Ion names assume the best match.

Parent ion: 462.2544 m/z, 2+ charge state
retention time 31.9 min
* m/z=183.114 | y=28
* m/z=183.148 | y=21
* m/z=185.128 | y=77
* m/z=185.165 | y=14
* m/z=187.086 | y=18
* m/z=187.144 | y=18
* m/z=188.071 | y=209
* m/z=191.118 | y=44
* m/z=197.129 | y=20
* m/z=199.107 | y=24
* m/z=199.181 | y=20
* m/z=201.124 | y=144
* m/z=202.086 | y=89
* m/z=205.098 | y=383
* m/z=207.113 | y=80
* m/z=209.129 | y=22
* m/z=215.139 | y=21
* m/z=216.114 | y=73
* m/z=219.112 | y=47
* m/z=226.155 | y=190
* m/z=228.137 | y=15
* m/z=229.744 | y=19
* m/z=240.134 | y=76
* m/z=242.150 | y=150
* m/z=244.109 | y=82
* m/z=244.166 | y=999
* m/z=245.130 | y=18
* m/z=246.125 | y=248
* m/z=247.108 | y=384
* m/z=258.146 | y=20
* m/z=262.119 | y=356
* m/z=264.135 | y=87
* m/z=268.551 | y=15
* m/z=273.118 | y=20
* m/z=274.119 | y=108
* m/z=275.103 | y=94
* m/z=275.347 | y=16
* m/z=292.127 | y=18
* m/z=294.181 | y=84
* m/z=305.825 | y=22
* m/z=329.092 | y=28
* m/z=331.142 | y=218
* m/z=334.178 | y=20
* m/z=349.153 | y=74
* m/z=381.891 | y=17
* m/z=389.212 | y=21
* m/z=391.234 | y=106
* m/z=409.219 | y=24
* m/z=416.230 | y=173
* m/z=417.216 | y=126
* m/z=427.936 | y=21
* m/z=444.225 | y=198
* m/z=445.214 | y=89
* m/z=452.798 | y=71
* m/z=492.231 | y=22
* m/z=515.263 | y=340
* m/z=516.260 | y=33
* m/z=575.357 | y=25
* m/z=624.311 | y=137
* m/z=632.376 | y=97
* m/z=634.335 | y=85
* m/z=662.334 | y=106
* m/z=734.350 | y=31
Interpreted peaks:
y2 +PK: 244.166
y3 +F: 391.234
y5 +IA: 575.357
y6 +G: 632.376
b2 +QY: 292.127
b3 +G: 349.153
y2-H2O: 226.155
b2-H2O: 274.119
b2-NH3: 275.103
b3-H2O: 331.142
b4-H2O: 444.225
b4-NH3: 445.214
b5-H2O: 515.263
b6-H2O: 662.334
a2: 264.135
internal-GIA: 242.150
internal-YGI: 334.178
Top hit: QYGIAFPK
Estimated probability: 0.95
Elemental formula: C45H66N10O11
Error: +3.2 ppm
Intensity explained: 45%
Bonds covered: 4 of 7
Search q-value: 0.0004
Neutral mass: 922.494 Da

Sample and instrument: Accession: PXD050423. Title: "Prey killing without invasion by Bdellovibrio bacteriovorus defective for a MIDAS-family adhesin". enzyme=trypsin. MS/MS on Q Exactive, fragmentation by HCD.